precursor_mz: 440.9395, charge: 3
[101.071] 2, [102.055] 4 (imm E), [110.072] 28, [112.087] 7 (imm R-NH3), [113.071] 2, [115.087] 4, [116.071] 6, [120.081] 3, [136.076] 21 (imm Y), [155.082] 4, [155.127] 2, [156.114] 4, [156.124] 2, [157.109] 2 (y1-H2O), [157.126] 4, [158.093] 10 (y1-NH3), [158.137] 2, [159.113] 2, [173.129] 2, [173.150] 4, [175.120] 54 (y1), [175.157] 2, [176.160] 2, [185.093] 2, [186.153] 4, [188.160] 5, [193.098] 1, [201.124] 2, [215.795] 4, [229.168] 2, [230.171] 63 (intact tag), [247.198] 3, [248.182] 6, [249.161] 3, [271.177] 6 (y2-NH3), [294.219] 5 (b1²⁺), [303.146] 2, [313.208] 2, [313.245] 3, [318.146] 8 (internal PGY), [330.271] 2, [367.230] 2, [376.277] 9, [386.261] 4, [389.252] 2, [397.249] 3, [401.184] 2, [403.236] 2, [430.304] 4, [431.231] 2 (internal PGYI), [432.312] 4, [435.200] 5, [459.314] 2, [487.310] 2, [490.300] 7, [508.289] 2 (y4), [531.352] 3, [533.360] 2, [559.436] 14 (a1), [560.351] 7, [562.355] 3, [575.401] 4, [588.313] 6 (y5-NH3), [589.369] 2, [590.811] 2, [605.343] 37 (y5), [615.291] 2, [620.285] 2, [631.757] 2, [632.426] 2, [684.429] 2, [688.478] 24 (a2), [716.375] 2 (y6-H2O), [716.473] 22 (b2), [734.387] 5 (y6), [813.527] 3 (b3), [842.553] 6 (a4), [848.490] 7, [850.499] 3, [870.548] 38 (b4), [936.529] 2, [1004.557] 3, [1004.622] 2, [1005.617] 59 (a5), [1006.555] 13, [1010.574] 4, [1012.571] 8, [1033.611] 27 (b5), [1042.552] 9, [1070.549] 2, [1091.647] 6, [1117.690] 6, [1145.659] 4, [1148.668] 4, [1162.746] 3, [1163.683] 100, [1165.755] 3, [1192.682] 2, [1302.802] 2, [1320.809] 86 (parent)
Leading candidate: [+229.1629]-K[+229.1629]EPGYIR
Confidence: 99%
Mods: a TMT 6/10/11-plex tag on the N-terminus and a TMT 6/10/11-plex tag on K1
Elemental formula: C55[13C]8H103N13[15N]2O15
Theoretical neutral mass: 1319.7967 Da
Mass error: -0.0 ppm
Explained intensity: 58%
From protein: ATP-dependent clpX-like chaperone, mitochondrial (CLPX, O76031)
Protein positions: 598-604
Observed mass: 1319.797 Da
Order taken from the database: none

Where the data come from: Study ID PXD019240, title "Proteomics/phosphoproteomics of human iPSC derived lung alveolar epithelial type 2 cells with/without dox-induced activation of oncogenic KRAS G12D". The sample under study is from Homo sapiens. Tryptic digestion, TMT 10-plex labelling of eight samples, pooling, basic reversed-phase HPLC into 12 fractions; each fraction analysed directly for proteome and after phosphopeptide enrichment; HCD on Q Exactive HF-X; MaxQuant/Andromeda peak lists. Conditions of this sample: strain: iPSC line with NKX2-1 GFP and SFTPC tdTomato reporters; material: iPSC-derived alveolar epithelial type 2 cells; genotype: doxycycline-inducible KRAS G12D in AAVS1; extract: whole proteome; tmt mix: doxycycline vs vehicle. Proteolytic enzyme: trypsin. Acquired on Q Exactive HF-X. Where isotope peaks gave a fragment's charge, it was converted to its singly charged m/z.